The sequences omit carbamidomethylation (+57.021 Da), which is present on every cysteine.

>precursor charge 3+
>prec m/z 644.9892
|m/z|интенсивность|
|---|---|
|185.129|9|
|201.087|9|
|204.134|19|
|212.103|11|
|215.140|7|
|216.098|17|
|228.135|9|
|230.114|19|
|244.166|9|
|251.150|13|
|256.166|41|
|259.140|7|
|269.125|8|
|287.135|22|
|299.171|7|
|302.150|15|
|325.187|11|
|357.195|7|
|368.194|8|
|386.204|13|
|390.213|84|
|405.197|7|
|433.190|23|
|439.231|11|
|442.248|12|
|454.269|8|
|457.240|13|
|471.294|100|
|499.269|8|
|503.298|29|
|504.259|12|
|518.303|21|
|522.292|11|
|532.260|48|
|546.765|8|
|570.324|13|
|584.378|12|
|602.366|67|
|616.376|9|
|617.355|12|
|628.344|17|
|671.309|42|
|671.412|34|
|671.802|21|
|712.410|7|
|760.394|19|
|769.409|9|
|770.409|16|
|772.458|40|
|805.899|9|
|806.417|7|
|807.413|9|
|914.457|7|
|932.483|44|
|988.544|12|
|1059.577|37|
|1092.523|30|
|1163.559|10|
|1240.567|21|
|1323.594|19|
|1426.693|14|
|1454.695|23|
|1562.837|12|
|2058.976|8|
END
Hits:
- SAGAVALAEACCTSLPNLK: secure
Formula: C80H137N23O28S2; Calculated mass: 1931.9445 Da; Intensity explained: 40%; Protein: Ran GTPase-activating protein 1 (NEMVEDRAFT_v1g218953, A7SXB3); Residues: 281-299; Taxon: Nematostella vectensis; Observed mass: 1931.946 Da; Residues whose order the peaks leave open: S1-G3, A8-E9, P16-K19
Interpreted peaks:
mz,ion
471.29,y4
584.38,y5
671.41,y6
772.46,y7
932.48,y8
1092.52,y9
546.77,y9++
1163.56,y10
216.10,b3
287.14,b4
386.20,b5
457.24,b6
570.32,b7
770.41,b9
454.27,y4-NH3
914.46,y18-H2O++
269.13,b4-H2O
368.19,b5-H2O
439.23,b6-H2O
259.14,a4
228.14,int GAV
256.17,int ALA
299.17,int AGAV
325.19,int LPN

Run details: Sample: Nematostella vectensis. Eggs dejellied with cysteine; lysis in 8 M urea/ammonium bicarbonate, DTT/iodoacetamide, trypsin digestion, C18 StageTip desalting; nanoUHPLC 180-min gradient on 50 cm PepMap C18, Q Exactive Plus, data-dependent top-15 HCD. Protease for the digest: trypsin. Fragment peaks have been charge-reduced to 1+ wherever their charge could be determined.